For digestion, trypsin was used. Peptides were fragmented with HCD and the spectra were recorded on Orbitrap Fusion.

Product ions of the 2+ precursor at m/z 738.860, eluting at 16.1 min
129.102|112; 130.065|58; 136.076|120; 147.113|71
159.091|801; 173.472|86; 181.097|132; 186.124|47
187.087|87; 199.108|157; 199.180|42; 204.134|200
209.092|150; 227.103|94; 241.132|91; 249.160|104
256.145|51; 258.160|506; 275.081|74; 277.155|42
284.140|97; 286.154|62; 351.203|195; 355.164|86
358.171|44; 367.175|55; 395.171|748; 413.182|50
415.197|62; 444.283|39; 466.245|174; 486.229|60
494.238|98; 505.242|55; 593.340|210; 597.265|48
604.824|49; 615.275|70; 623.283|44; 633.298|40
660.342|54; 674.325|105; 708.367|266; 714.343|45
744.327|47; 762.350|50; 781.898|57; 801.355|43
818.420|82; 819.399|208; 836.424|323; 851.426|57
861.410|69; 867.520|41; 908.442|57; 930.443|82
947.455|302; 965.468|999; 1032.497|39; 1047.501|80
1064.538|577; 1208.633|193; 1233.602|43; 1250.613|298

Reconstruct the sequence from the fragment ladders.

Taking the precursor at m/z 738.860 with its charge of 2+, we get a neutral mass of 1475.705 Da.

Reading from the C-terminal end, the y series starts at water plus a proton (19.018):
y1 147.113: +128.095 = K
y2 204.134: +57.021 = G
y3 351.203: +147.069 = F
y? 593.340: +242.137 = a gap, perhaps E + L/I, or K + N
y? 708.367: +115.027 = D
y? 836.424: +128.057 = Q
y? 965.468: +129.044 = E
y? 1064.538: +99.070 = V
y? 1250.613: +186.075 = W
Gap from the last y ion to MH+: 226.10 = a gap, perhaps E + P

b ions, from the N-terminus, starting at a proton (1.007):
b2 227.103: +226.096 = a gap, perhaps E + P
b3 413.182: +186.079 = W

These steps get as far as <226.096>WVEQD<242.137>FGK, leaving the gaps open.

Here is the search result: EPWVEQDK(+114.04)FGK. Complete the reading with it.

226.096 Da is EP, whose residues add up to 226.095.
242.137 Da is K(+114.04), whose residues add up to 242.138.
Whole peptide: calculated 1475.704 Da, measured 1475.705.

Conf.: confident, 99%
Peak identities:
m/z 147.113: y1
m/z 204.134: y2
m/z 351.203: y3
m/z 593.340: y4
m/z 708.367: y5
m/z 836.424: y6
m/z 965.468: y7
m/z 1064.538: y8
m/z 1250.613: y9
m/z 227.103: b2
m/z 413.182: b3
m/z 129.102: y1-H2O
m/z 186.124: y2-H2O
m/z 818.420: y6-H2O
m/z 819.399: y6-NH3
m/z 947.455: y7-H2O
m/z 1047.501: y8-NH3
m/z 209.092: b2-H2O
m/z 395.171: b3-H2O
m/z 494.238: b4-H2O
m/z 623.283: b5-H2O
m/z 199.108: a2
m/z 256.145: int PW-CO
m/z 258.160: int WV-CO
m/z 284.140: int PW
m/z 286.154: int WV
m/z 358.171: int DK(+114.04)
m/z 415.197: int WVE
m/z 486.229: int QDK(+114.04)
m/z 505.242: int DK(+114.04)F
m/z 615.275: int EQDK(+114.04)
m/z 633.298: int QDK(+114.04)F
m/z 159.091: imm(W)